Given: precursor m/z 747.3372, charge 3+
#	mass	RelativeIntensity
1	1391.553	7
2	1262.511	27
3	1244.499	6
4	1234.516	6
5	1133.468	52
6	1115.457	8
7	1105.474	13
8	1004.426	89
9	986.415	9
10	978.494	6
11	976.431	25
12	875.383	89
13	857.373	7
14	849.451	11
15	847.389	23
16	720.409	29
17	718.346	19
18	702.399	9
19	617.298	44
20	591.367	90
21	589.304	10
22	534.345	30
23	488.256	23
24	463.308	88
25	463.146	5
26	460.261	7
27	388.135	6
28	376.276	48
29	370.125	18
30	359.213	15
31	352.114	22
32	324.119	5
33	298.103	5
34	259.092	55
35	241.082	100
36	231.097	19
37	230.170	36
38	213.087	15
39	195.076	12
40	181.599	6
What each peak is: 230.170 intact tag, 231.097 internal EE-CO, 241.082 internal EE-H2O, 259.092 internal EE, 359.213 b1, 370.125 internal EEE-H2O, 376.276 y1, 388.135 internal EEE, 460.261 a2, 463.308 y2, 488.256 b2, 534.345 y3, 589.304 a3, 591.367 y4, 617.298 b3, 702.399 y5-H2O, 720.409 y5, 847.389 a5, 849.451 y6, 857.373 b5-H2O, 875.383 b5, 976.431 a6, 978.494 y7, 986.415 b6-H2O, 1004.426 b6, 1105.474 a7, 1115.457 b7-H2O, 1133.468 b7, 1234.516 a8, 1244.499 b8-H2O, 1262.511 b8, 1391.553 b9
Shortlist:
1. [+229.1629]-EEEEEEEEEEEGASK[+229.1629] (confident)
Formula: C85[13C]8H144N18[15N]2O43
Theoretical neutral mass: 2238.9905 Da
Precursor error: -0.3 ppm
Intensity explained: 92%
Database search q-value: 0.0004
Protein's organism: Rattus norvegicus

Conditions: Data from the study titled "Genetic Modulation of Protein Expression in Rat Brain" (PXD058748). The sample originates from Rattus norvegicus. The sample: material: whole brain. Proteolytic enzyme: trypsin. Mass spectrometer: Orbitrap Fusion. Fragmentation method: HCD.